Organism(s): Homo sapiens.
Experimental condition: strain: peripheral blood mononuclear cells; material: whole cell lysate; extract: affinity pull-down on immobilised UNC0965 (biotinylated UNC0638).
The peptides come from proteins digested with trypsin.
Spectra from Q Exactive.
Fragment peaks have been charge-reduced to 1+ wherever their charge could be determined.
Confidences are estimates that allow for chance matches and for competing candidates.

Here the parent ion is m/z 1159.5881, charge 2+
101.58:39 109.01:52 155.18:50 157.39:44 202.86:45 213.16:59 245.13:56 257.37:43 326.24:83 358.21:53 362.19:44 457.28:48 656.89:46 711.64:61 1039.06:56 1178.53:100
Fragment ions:
1178.53,y10
213.16,b2
326.24,b3
457.28,b4
358.21,int(ILM)
Call: VILMLLDNLDPNFQSDQQSK
Confidence: low
Other contenders: none
Observed mass: 2317.162 Da